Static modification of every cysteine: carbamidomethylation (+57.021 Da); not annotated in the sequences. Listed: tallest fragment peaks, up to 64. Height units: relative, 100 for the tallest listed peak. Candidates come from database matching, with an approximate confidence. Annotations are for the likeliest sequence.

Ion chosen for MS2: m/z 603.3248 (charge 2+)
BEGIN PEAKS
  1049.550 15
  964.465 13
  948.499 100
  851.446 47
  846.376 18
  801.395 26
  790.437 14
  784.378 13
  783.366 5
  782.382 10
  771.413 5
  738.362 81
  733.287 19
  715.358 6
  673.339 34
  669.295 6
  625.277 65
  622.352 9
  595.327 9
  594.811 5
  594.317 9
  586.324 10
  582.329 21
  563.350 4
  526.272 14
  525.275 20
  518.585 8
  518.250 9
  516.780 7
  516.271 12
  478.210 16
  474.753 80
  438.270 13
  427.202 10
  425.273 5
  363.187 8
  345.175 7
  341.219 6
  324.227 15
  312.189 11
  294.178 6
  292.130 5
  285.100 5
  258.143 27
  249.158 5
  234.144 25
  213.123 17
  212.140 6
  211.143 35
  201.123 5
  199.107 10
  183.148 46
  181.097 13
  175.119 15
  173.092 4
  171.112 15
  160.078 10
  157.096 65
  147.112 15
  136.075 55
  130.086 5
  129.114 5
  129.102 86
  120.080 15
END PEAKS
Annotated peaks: 147.112: y1 +K, 234.144: y2 +S, 363.187: y3 +E, 478.210: y4 +D, 625.277: y5 +F, 738.362: y6 +I, 851.446: y7 +L, 948.499: y8 +P, 474.753: y8^2, 1049.550: y9 +T, 525.275: y9^2, 157.096: b2 +GV, 258.143: b3 +T, 130.086: y1-NH3, 345.175: y3-H2O, 516.271: y9-H2O^2, 563.350: b6-H2O, 129.102: a2, 594.317: p-H2O^2, 594.811: p-NH3^2, 171.112: internal TP-CO, 181.097: internal TP-H2O, 183.148: internal PL-CO, 199.107: internal TP, 201.123: internal VT, 211.143: internal PL, 294.178: internal TPL-H2O, 312.189: internal TPL, 324.227: internal PLI, 425.273: internal TPLI, 586.324: internal PLIFD, 715.358: internal PLIFDE, 120.080: imm F
First choice: GVTPLIFDESK
Confidence: 99%
Mods: none | Molecular formula: C55H88N12O18 | Calculated mass: 1204.6340 Da | Precursor error: +0.9 ppm | Explained intensity: 69% | Backbone bonds with an ion: 9 of 10 | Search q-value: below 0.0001 | Taxon: Caenorhabditis elegans | Order taken from the database: G1-V2

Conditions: The sample was taken from Caenorhabditis elegans. Conditions of this sample: material: embryos; treatment: heat stress (26 °C); extract: GFP-Trap immunoprecipitation. Peptides were produced with trypsin as the protease. Fragmentation: HCD; instrument: Orbitrap Exploris 480.